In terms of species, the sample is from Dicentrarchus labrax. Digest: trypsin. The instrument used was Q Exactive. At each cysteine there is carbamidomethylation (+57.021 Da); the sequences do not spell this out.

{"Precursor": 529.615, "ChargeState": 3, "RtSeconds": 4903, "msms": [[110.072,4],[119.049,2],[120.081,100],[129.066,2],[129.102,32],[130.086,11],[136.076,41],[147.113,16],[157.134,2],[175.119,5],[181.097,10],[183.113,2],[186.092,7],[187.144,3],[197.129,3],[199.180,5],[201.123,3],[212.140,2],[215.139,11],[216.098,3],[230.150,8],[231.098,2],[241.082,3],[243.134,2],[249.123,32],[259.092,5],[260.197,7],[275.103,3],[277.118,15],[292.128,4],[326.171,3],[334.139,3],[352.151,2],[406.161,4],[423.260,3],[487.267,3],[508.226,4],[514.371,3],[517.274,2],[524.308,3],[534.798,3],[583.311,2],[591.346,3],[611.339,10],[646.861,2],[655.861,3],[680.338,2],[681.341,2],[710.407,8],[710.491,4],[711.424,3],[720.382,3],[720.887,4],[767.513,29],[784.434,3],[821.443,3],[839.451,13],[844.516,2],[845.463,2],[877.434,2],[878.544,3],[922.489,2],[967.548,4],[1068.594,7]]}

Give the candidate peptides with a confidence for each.
* FEEITKEVSTYIK	firm, 99%

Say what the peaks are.
120.08	imm. F
129.10	y1-H2O
130.09	y1-NH3
136.08	imm. Y
147.11	y1
187.14	internal-IT-CO
197.13	internal-IT-H2O
212.14	internal-TK-H2O
215.14	internal-IT
230.15	internal-TK
231.10	internal-EE-CO
241.08	internal-EE-H2O
243.13	internal-EI
249.12	a2
259.09	internal-EE
260.20	y2
277.12	b2
334.14	internal-STY-H2O
352.15	internal-STY
406.16	b3
423.26	y3
524.31	y4
534.80	y9++
591.35	y10++
611.34	y5
646.86	y11-H2O++
655.86	y11++
710.41	y6
720.38	y12++
720.89	y12++ isotope
821.44	y7-H2O
839.45	y7
877.43	b7
967.55	y8
1068.59	y9

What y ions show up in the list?
y1, y2, y3, y4, y5, y6, y7, y8, y9, y10, y11 and y12.

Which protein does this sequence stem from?
Tr-type G domain-containing protein (LOC127358272, A0A8C4FBU1), residues 167 to 179 (other genes whose proteins hold it: 1).

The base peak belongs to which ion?
Ion imm. F is the peak at m/z 120.081: the immonium ion of phenylalanine.

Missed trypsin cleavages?
Missed cleavage count: 1; located after K6.